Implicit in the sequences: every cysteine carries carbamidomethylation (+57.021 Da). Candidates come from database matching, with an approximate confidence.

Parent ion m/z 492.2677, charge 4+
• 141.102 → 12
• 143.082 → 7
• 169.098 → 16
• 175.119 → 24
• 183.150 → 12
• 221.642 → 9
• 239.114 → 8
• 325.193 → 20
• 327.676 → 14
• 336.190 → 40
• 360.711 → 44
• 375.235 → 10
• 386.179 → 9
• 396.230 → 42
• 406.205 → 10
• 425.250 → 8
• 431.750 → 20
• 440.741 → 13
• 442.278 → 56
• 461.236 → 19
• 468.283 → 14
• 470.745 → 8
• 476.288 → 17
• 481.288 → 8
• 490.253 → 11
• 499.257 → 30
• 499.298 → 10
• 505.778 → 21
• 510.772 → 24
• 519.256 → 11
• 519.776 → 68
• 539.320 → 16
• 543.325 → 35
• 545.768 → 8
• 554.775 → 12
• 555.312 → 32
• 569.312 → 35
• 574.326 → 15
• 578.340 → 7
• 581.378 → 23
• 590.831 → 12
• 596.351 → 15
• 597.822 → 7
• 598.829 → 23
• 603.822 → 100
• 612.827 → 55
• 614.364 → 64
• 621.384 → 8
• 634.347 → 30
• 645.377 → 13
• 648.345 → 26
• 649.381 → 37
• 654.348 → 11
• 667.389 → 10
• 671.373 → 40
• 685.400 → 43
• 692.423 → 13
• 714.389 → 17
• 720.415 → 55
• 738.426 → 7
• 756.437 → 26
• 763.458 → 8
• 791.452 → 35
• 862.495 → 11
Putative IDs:
* PRNQRVEASVSAPLKEAN (90%)
PTMs: none; Explained intensity: 35%; Cleavages seen: 6 of 17; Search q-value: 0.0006
What each peak is:
603.82 b11-H2O^2
519.78 b9^2
612.83 b11^2
671.37 y6
336.19 y6^2
569.31 b10^2
555.31 int RNQR
648.35 b12^2
510.77 b9-H2O^2
461.24 y4
539.32 int PLKEA
468.28 int PLKE
327.68 y6-NH3^2
440.74 b7^2
654.35 y6-NH3

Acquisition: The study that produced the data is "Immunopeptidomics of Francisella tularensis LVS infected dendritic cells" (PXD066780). Digestion enzyme: none used. Recorded on Q Exactive.